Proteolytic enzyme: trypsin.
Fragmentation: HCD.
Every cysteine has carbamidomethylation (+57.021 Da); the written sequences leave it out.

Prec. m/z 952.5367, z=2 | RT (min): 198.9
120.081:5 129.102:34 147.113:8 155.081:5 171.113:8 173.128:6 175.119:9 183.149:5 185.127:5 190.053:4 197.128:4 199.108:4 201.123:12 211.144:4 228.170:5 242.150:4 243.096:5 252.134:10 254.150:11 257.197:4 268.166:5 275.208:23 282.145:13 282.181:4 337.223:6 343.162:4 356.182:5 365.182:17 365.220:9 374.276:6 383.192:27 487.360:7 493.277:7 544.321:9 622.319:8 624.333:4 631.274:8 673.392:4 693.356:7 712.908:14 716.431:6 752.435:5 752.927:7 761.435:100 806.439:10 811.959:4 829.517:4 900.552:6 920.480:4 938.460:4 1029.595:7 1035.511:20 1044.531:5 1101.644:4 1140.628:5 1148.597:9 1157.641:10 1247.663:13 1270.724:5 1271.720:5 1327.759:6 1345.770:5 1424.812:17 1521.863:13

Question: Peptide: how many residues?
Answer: Length: 18 residues.

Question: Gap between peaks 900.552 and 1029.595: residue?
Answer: The spacing comes out at 129.043. That corresponds to glutamate (E), residue mass 129.043.

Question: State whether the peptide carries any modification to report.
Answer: Yes. Present: cyclisation to pyroglutamate on the N-terminus.

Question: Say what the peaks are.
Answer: 147.113 y1+, 275.208 y2+, 374.276 y3+, 487.360 y4+, 716.431 y6+, 829.517 y7+, 900.552 y8+, 1029.595 y9+, 1327.759 y12+, 1424.812 y13+, 712.908 y13++, 1521.863 y14+, 761.435 y14++, 811.959 y15++, 282.145 b3+, 383.192 b4+, 129.102 y1-H2O+, 257.197 y2-H2O+, 1140.628 y10-NH3+, 752.435 y14-H2O++, 752.927 y14-NH3++, 365.182 b4-H2O+, 155.081 a2+, 254.150 a3+, 171.113 int AV, 173.128 int VT-CO, 185.127 int AI, 199.108 int TP, 201.123 int VT, 228.170 int VK, 242.150 int LQ, 252.134 int PPG, 268.166 int PGL, 343.162 int IND, 365.220 int PPGL, 493.277 int PPGLQ, 622.319 int PPGLQE

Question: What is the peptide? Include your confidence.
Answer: {"[Gln->pyro-Glu]-QAVTPPGLQEAINDLVKK": "confident"}

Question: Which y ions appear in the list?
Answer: y1, y2, y3, y4, y6, y7, y8, y9, y12, y13, y14 and y15.